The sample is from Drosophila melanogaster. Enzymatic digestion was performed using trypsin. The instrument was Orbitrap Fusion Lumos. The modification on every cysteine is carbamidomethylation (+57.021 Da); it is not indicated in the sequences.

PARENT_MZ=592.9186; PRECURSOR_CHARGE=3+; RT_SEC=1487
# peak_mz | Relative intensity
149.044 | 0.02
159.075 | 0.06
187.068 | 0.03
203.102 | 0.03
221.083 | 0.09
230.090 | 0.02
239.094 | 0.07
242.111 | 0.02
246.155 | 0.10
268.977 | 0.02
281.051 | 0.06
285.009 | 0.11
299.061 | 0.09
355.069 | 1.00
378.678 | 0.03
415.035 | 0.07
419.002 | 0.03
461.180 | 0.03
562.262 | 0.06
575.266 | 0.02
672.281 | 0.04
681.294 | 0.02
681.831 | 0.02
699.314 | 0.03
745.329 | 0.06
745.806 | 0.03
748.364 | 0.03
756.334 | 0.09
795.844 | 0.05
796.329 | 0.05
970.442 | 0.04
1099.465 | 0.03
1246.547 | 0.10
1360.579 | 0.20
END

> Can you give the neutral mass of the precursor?
It comes to 1775.734 Da, via (m/z − 1.00728) × 3.

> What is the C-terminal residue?
The residue is arginine (R).

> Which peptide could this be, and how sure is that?
DATENFEDVGHSNDAR
Certainty: confident, 99%

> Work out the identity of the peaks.
ion	m/z
y2	246.155
y5	562.262
y6	699.314
y7	756.334
y7++	378.678
y9	970.442
y10	1099.465
y11	1246.547
y12	1360.579
y13++	745.329
y14++	795.844
b2	187.068
y6-H2O	681.294
y12-NH3++	672.281
a2	159.075

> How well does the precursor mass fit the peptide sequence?
We calculate m/z 592.9188, so the error is -0.4 ppm.

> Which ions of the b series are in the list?
b2.

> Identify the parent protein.
Cytochrome b5 (Cyt-b5, Q9V4N3), residues 55 to 70 (shared; other genes: 1).

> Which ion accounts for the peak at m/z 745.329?
That's y13++ at m/z 745.329, in other words the last 13 residues (ENFEDVGHSNDAR), charge 2+.